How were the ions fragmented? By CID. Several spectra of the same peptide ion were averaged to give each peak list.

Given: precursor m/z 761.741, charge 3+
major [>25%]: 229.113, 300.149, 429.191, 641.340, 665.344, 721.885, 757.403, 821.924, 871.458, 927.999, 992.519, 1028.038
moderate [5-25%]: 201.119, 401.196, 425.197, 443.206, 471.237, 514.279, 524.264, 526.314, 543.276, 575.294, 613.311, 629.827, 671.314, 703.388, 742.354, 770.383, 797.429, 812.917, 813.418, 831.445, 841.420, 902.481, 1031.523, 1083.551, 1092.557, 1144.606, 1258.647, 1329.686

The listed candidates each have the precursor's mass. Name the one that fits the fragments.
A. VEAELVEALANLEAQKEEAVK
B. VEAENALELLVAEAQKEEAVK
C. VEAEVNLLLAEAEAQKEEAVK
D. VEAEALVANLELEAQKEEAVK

Option A, VEAELVEALANLEAQKEEAVK. Counting the matched b and y ions gives 24 for A, 12 for B, 12 for C and 14 for D.

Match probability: 99%
Peaks accounted for:
ion	m/z
y5	575.29
y6	703.39
y7	831.45
y8	902.48
y9	1031.52
y10	1144.61
y11	1258.65
y11²⁺	629.83
y12	1329.69
y12²⁺	665.34
y13²⁺	721.89
y14²⁺	757.40
y15²⁺	821.92
y16²⁺	871.46
y17²⁺	928.00
y18²⁺	992.52
y19²⁺	1028.04
y20²⁺	1092.56
b2	229.11
b3	300.15
b4	429.19
b6	641.34
b7	770.38
b8	841.42
y15-H2O²⁺	812.92
y20-H2O²⁺	1083.55
b5-H2O	524.26
a2	201.12
a4	401.20
a8	813.42
int EAEL	443.21
int ELVE	471.24